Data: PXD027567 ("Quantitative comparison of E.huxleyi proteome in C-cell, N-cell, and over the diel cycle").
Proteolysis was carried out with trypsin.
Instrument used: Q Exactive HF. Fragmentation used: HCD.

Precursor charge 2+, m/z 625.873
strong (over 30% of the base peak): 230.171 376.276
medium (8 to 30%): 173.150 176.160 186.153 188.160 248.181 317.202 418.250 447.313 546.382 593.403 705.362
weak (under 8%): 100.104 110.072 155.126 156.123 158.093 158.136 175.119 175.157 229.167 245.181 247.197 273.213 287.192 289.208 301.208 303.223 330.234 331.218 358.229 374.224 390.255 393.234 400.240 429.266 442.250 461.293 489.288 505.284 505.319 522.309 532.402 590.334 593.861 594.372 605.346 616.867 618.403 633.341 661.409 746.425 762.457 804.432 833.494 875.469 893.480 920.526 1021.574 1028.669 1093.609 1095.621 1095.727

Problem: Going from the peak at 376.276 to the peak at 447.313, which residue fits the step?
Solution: Gap 71.037: alanine (A), residue mass 71.037.

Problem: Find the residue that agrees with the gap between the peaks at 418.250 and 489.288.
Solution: The residue mass of alanine (A) is 71.037, which matches the gap of 71.038.

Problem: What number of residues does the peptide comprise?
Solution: Number of residues: 8.

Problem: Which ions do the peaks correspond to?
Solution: [(230.171, "tag ion"), (376.276, "y1"), (705.362, "b5"), (546.382, "y3"), (447.313, "y2"), (418.250, "b2"), (317.202, "b1"), (489.288, "b3"), (390.255, "a2"), (875.469, "b7"), (289.208, "a1"), (616.867, "p-H2O^2"), (804.432, "b6"), (400.240, "b2-H2O"), (833.494, "y6"), (590.334, "b4"), (762.457, "y5"), (661.409, "y4"), (461.293, "a3")]

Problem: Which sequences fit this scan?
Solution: [+229.1629]-STATDVAK[+229.1629]
Conf.: 99%

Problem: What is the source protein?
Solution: START domain-containing protein (EHUX00137_LOCUS14714, A0A7S3WAH9), residues 283 to 290; it is shared, with other genes numbering 2.

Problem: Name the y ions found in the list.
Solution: y1, y2, y3, y4, y5 and y6.

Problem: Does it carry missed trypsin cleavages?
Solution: No, none.

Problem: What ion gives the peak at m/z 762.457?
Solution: What appears at m/z 762.457 is y5, namely the last 5 residues (TDVAK), charge 1+.